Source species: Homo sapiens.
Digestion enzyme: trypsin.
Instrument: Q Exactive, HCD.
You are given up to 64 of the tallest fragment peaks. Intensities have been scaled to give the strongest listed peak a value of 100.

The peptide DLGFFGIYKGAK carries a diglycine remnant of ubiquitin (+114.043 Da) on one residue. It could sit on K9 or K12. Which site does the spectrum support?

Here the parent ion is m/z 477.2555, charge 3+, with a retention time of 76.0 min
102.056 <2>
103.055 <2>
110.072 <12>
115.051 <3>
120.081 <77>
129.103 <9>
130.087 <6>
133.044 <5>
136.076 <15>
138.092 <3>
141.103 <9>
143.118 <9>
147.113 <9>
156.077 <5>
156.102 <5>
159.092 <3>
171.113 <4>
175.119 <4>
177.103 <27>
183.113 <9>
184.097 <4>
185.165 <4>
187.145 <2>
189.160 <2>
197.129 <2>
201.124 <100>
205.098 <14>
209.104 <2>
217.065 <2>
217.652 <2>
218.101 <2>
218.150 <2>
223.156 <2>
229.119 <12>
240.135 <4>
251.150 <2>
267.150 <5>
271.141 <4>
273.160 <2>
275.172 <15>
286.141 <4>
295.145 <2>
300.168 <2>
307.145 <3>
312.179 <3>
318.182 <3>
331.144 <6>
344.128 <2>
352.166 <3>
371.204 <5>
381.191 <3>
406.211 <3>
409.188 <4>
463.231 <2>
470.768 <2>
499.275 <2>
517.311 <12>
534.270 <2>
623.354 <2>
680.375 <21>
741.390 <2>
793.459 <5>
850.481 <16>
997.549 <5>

The fragment evidence, y3++ at 138.092, y1 at 147.113 and y3 at 275.172, agrees with K9 but not with K12. The modification sits at K9, so the peptide is DLGFFGIYK[GG]GAK.

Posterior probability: 0.99
Identified fragments:
* 120.081 = imm(F)
* 129.103 = y1-H2O
* 130.087 = y1-NH3
* 136.076 = imm(Y)
* 138.092 = y3++
* 143.118 = int. LG-CO
* 147.113 = y1
* 171.113 = int. LG
* 177.103 = int. GF-CO
* 201.124 = a2
* 205.098 = int. GF
* 218.150 = y2
* 229.119 = b2
* 267.150 = int. FF-CO
* 275.172 = y3
* 286.141 = b3
* 295.145 = int. FF
* 300.168 = int. K[GG]G
* 318.182 = int. LGF
* 352.166 = int. GFF
* 371.204 = int. K[GG]GA
* 406.211 = int. YK[GG]
* 409.188 = int. GFFG
* 463.231 = int. YK[GG]G
* 499.275 = y8++
* 517.311 = y4
* 534.270 = int. YK[GG]GA
* 680.375 = y5
* 793.459 = y6
* 850.481 = y7
* 997.549 = y8